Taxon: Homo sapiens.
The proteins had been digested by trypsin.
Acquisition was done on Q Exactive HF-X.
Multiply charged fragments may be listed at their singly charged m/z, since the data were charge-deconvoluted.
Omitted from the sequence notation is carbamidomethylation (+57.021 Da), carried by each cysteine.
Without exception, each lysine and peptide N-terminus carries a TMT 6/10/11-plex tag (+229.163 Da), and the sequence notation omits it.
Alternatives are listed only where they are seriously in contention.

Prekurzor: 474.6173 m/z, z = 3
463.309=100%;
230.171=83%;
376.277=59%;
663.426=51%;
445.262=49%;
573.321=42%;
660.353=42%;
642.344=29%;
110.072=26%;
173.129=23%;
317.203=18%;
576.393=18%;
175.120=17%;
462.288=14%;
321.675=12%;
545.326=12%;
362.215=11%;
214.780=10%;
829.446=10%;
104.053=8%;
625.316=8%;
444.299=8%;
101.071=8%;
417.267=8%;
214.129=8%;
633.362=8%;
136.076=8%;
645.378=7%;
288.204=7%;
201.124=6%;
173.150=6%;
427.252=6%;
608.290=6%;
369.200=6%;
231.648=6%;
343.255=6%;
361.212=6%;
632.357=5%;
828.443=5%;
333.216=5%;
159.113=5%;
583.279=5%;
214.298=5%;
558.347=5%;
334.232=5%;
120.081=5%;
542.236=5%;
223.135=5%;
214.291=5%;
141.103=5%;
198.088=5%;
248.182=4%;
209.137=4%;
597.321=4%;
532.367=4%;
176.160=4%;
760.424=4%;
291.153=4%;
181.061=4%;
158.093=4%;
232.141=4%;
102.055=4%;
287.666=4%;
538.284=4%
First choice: SQQSVSLSK
Chance of being right: 99%
Molecular formula: C55[13C]8H110N14[15N]2O20 | Precursor error: +0.7 ppm | Matched intensity: 65% | Backbone bonds with an ion: 8 of 8 | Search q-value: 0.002
Ions assigned:
  101.07 immonium Q
  173.13 int(SL-CO)
  201.12 int(SL)
  230.17 whole tag
  317.20 b1
  376.28 y1
  417.27 a2
  427.25 b2-H2O
  445.26 b2
  463.31 y2
  545.33 a3
  573.32 b3
  576.39 y3
  632.36 a4
  642.34 b4-H2O
  660.35 b4
  663.43 y4
  828.44 b6-H2O